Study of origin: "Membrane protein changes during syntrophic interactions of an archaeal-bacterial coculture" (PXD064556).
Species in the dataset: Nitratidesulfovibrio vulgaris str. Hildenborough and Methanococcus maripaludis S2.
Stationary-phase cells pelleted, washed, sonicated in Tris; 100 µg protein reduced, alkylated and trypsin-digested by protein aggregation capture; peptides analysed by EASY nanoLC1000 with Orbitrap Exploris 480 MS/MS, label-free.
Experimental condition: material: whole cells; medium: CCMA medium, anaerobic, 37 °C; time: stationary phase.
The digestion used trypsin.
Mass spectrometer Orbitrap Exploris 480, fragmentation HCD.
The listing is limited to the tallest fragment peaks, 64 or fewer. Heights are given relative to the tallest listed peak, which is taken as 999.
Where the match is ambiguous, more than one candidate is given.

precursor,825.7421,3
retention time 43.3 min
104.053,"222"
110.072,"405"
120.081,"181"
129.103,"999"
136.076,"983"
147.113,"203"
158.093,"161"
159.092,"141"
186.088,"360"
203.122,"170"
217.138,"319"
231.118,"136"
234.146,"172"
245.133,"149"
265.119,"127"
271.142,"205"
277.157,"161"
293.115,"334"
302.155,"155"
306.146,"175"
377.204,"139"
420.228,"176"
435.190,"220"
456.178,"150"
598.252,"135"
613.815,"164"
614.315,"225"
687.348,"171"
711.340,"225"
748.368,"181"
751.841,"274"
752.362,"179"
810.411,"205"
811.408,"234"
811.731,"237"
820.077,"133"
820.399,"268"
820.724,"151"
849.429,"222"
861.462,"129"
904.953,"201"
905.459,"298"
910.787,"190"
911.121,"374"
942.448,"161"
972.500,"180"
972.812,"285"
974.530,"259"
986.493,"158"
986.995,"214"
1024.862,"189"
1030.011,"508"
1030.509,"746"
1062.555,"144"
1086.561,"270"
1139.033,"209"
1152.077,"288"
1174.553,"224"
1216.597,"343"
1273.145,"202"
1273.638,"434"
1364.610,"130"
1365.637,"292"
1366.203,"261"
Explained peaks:
- y1 +K, 147.113
- y3 +TE, 377.204
- y11, 1364.610
- b10, 974.530
- b12^2 +HD, 613.815
- b13^2 +F, 687.348
- y1-H2O, 129.103
- imm H, 110.072
- imm F, 120.081
- imm Y, 136.076
- b12^2 13C, 614.315
Best match: KAGDFVATAIHDFEGFQTYTEK
Confidence in the match: highly likely
PTMs: none
Chemical formula: C113H163N27O36
Calculated monoisotopic mass: 2474.1754 Da
Error: +11.7 ppm
Explained intensity: 24%
Backbone bonds with an ion: 6 of 21
Protein's organism: Nitratidesulfovibrio vulgaris
Looks chimeric with: AAYEYLVMLGVNAGQLEMISYGKERPAVEGHGEAAWSK, charge 5, m/z 825.82; its peaks: y2 234.146, b3 306.146, y3 420.228, b4 435.190, b5 598.252, b6 711.340, y7 748.368, b7 810.411, y9 942.448